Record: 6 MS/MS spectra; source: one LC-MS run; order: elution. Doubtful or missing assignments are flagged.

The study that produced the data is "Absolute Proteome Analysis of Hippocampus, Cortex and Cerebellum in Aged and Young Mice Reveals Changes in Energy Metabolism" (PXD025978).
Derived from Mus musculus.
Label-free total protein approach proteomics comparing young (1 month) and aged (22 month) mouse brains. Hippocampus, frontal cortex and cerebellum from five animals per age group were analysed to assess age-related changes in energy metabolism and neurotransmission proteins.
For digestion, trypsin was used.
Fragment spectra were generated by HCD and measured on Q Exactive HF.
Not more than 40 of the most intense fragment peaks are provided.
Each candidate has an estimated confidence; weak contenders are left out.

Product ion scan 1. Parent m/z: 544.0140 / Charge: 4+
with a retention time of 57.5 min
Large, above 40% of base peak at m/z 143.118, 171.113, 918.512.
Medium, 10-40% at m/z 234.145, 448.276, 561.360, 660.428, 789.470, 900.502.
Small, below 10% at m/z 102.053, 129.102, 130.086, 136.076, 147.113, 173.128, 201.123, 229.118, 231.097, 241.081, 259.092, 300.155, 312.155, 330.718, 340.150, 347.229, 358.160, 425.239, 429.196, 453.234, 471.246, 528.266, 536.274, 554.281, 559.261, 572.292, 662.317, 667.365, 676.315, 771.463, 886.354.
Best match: STERETRQEYALAM[Oxidation]IQCK
Est. probability: 0.60
Other possibilities: another sequence or form [0.40]
Annotation: 129.102 y1-H2O, 130.086 y1-NH3, 136.076 immonium Y, 147.113 y1, 559.261 b9^2+, 662.317 y16^3+, 676.315 b11^2+
Further peaks fit a co-eluting peptide: AVEEVITISK, charge 2, m/z 544.81; its peaks: 171.113 b2, 234.145 y2, 300.155 b3, 347.229 y3, 429.196 b4, 448.276 y4, 528.266 b5, 561.360 y5, 660.428 y6, 789.470 y7, 918.512 y8

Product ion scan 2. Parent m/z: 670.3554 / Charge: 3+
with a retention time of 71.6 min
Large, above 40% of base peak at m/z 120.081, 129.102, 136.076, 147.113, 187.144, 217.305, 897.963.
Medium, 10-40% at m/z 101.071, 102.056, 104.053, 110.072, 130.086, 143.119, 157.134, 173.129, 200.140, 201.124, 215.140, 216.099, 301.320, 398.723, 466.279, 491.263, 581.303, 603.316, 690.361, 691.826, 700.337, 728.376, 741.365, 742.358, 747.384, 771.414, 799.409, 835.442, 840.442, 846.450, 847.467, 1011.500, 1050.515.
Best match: TLDSQTRTFIVGAQMNVK
Est. probability: 0.90
Other possibilities: none
Precursor mass error: +1.6 ppm
Order not fixed by the main ion series: T1-L2, S4-F9, A13-Q14, M15-V17
Annotation: 101.071 immonium Q, 104.053 immonium M, 120.081 immonium F, 129.102 y1-H2O, 130.086 y1-NH3, 147.113 y1, 187.144 a2, 215.140 b2, 216.099 internal SQ, 491.263 y4, 690.361 y6, 747.384 y7, 840.442 y15^2+, 846.450 y8, 897.963 y16^2+, 1050.515 b9

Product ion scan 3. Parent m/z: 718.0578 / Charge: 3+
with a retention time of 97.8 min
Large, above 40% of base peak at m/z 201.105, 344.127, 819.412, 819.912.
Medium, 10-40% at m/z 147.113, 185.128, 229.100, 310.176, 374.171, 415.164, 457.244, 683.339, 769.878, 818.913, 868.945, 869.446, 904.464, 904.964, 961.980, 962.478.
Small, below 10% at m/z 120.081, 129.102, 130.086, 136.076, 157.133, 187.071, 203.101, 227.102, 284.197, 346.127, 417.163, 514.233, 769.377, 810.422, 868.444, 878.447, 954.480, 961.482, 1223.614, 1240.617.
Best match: IAVIGQSLFGQEVYCQLRK
Est. probability: 0.90
Other possibilities: none
Precursor mass error: +0.2 ppm
Order not fixed by the main ion series: I1-A2, G5-F9, G10-V13, Y14-R18
Annotation: 120.081 immonium F, 129.102 y1-H2O, 130.086 y1-NH3, 136.076 immonium Y, 147.113 y1, 157.133 a2, 185.128 b2, 284.197 b3, 810.422 y6, 869.446 y15-H2O^2+, 878.447 y15^2+, 1223.614 y10

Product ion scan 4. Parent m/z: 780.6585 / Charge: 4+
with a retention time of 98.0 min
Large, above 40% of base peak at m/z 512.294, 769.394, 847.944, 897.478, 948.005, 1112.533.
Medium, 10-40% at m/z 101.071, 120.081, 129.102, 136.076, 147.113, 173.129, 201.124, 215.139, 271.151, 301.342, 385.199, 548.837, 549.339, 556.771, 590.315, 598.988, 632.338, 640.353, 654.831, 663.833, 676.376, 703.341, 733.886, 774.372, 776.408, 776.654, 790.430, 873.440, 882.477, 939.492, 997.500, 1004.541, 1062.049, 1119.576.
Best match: NRLQQELDDLTVDLDHQRQIVSNLEK
Est. probability: 0.99
Other possibilities: none
Precursor mass error: +1.3 ppm
Order not fixed by the main ion series: N1-R2, L3-Q4, H16-V21, S22-E25
Annotation: 101.071 immonium Q, 129.102 y1-H2O, 147.113 y1, 173.129 internal TV-CO, 201.124 internal TV, 215.139 internal LT, 271.151 b2, 385.199 b6^2+, 512.294 b4, 556.771 b9^2+, 590.315 y5, 632.338 y16^3+, 640.353 b5, 654.831 b11-H2O^2+, 663.833 b11^2+, 676.376 y11^2+, 733.886 y12^2+, 769.394 b6, 776.408 precursor-NH3^4+, 776.654 precursor-NH3^4+ isotope, 790.430 y13^2+, 847.944 y14^2+, 882.477 b7, 897.478 y15^2+, 939.492 y16-NH3^2+, 948.005 y16^2+, 997.500 b8, 1004.541 y17^2+, 1062.049 y18^2+, 1112.533 b9, 1119.576 y19^2+

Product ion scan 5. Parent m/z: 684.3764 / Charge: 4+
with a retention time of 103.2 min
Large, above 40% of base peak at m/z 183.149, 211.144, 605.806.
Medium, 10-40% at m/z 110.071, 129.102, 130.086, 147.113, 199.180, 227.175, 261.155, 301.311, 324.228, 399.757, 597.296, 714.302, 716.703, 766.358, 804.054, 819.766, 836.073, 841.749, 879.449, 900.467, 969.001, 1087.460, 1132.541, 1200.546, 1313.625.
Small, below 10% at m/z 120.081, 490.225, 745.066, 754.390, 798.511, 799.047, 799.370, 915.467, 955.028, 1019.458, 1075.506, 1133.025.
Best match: RDPSEEIEILLRYGQHPNIITLK
Est. probability: 0.90
Other possibilities: none
Precursor mass error: -1.8 ppm
Order not fixed by the main ion series: R1-E6, I7-Q15, P17-N18, I20-L22
Annotation: 110.071 immonium H, 129.102 y1-H2O, 130.086 y1-NH3, 147.113 y1, 399.757 y7^2+, 714.302 b6, 716.703 b18^3+, 754.390 b19^3+, 798.511 y7, 900.467 b15^2+, 969.001 b16^2+

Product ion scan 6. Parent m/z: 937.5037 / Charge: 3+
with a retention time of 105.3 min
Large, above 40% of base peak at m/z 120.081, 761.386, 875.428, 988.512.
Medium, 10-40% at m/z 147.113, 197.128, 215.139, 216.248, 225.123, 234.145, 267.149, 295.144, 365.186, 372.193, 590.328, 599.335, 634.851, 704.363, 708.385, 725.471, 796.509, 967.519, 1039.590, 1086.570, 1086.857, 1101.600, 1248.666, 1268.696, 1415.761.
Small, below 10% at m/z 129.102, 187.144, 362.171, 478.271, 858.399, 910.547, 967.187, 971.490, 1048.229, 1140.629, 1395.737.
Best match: TLIARAVANETGAFFFLINGPEIMSK
Est. probability: 0.99
Other possibilities: none
Precursor mass error: +2.0 ppm
Order not fixed by the main ion series: T1-L2, I3-V7, P21-E22
Annotation: 120.081 immonium F, 129.102 y1-H2O, 147.113 y1, 187.144 a2, 197.128 b2-H2O, 215.139 b2, 234.145 y2, 267.149 internal FF-CO, 295.144 internal FF, 365.186 y3, 372.193 y7-H2O^2+, 478.271 y4, 590.328 b12-H2O^2+, 599.335 b12^2+, 634.851 b13^2+, 704.363 y6, 708.385 b14^2+, 725.471 b7, 761.386 y7, 796.509 b8, 858.399 y8-NH3, 875.428 y8, 910.547 b9, 971.490 y9-NH3, 988.512 y9, 1039.590 b10, 1101.600 y10, 1140.629 b11, 1248.666 y11, 1268.696 b13, 1395.737 y12, 1415.761 b14